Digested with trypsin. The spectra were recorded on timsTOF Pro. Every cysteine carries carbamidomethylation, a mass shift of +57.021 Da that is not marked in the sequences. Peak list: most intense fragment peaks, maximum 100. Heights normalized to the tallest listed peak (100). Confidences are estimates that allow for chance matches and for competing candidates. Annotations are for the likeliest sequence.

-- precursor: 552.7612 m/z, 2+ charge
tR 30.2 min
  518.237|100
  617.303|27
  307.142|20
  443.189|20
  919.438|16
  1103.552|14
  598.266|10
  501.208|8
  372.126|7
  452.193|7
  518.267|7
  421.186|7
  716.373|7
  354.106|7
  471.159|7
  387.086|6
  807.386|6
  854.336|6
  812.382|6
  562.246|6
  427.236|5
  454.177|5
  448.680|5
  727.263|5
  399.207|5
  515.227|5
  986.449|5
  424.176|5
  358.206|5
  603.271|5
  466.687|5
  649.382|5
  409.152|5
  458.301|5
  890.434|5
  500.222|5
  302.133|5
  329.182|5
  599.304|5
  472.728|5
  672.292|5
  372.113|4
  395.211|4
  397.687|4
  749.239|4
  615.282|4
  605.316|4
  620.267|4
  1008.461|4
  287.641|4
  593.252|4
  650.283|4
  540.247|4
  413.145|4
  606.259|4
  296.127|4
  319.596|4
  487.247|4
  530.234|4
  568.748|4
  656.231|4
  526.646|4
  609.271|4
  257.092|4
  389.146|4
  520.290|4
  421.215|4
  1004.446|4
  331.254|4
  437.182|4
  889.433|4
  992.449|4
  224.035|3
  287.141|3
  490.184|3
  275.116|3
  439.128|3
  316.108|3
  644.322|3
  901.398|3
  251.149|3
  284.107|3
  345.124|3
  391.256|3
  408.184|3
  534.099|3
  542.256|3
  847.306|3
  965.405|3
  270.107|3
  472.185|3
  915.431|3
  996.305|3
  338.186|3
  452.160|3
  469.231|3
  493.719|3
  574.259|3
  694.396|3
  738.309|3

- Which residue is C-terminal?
  Residue: lysine (K).

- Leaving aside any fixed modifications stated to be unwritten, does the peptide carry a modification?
  No.

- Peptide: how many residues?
  It has 9 residues.

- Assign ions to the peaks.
  m/z 307.142: y2 +CK
m/z 421.186: y3 +N
m/z 518.237: y4 +P
m/z 617.303: y5 +V
m/z 716.373: y6 +V
m/z 389.146: b3 +WSD
m/z 501.208: y4-NH3
m/z 901.398: y8-NH3
m/z 302.133: int(SDV)

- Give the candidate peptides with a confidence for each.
  WSDVVPNCK
Certainty: 99%
Other possibilities: none

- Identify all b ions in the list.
  b3.